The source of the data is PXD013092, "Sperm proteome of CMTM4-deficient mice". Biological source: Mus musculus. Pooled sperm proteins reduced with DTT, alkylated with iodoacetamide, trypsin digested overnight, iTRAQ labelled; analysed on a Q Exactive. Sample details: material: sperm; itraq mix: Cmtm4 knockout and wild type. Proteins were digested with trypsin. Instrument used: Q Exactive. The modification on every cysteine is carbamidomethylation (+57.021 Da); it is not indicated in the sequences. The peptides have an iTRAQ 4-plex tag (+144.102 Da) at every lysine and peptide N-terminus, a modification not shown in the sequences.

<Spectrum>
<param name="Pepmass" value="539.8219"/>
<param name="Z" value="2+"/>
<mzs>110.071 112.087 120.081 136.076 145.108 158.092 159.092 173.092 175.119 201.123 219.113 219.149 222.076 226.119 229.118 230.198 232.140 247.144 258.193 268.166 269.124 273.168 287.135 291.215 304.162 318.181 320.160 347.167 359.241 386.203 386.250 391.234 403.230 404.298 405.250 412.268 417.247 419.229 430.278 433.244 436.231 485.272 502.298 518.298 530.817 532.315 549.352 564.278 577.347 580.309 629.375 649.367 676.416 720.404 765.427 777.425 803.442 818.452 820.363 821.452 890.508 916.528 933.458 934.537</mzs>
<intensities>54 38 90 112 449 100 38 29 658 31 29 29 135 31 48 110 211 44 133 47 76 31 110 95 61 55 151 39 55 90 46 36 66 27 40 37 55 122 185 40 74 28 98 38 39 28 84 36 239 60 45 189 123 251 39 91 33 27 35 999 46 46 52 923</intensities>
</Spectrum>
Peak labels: imm R-NH3 112.087 | imm F 120.081 | cleaved tag 145.108 | y1-NH3 158.092 | internal TA 173.092 | y1 175.119 | internal VE-CO 201.123 | internal AF 219.113 | internal FV-CO 219.149 | internal VE 229.118 | a1 230.198 | internal FV 247.144 | b1 258.193 | y2-NH3 287.135 | y2 304.162 | internal AFV 318.181 | internal TAF 320.160 | b2 359.241 | y3-NH3 386.203 | y3 403.230 | b3-H2O 412.268 | internal AFVV 417.247 | internal TAFV 419.229 | b3 430.278 | y4-NH3 485.272 | y4 502.298 | precursor-H2O²⁺ 530.817 | a4 549.352 | b4 577.347 | y5 649.367 | b5 676.416 | y6 720.404 | y7-H2O 803.442 | y7 821.452
Proposed peptide: ITAFVVER (almost certain, 99%)
Modified residues: only the fixed ones
Formula: C47[13C]3H83N12[15N]O13
Calculated monoisotopic mass: 1077.6304 Da
Precursor mass error: -1.1 ppm
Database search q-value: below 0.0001
Taxon: Mus musculus
Neutral mass: 1077.629 Da